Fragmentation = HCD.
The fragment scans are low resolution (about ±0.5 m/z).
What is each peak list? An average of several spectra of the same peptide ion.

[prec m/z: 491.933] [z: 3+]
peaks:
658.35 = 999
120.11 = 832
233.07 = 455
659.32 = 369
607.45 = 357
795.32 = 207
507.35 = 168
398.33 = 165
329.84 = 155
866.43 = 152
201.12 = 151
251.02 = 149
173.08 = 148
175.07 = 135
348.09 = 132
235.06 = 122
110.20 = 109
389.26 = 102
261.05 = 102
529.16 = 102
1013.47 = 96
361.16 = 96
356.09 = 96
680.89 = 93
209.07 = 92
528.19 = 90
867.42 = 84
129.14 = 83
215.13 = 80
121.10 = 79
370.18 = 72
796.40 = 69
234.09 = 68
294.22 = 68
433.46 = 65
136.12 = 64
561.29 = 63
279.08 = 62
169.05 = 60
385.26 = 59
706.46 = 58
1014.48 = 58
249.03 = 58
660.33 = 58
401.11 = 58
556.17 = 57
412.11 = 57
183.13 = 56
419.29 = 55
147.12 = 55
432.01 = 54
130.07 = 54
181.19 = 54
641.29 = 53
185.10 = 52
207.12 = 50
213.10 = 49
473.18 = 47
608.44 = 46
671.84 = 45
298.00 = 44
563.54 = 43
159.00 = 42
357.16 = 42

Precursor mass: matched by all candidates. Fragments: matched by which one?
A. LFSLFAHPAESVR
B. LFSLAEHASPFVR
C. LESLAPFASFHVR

The answer is A, LFSLFAHPAESVR. b and y ions matched in the spectrum: 18 for A, 8 for B and 4 for C.

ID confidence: 99%
Interpreted peaks: 658.35 -> y6, 120.11 -> imm F, 233.07 -> a2, 659.32 -> y6 M+1, 607.45 -> y11(2+), 795.32 -> y7, 507.35 -> y9(2+), 398.33 -> y7(2+), 329.84 -> y6(2+), 866.43 -> y8, 175.07 -> y1, 348.09 -> b3, 110.20 -> imm H, 389.26 -> y7-18(2+), 261.05 -> b2, 1013.47 -> y9, 361.16 -> y3, 680.89 -> y12(2+), 867.42 -> y8 M+1, 796.40 -> y7 M+1, 561.29 -> y5, 1014.48 -> y9 M+1, 181.19 -> y3(2+), 473.18 -> y4-17, 671.84 -> y12-18(2+)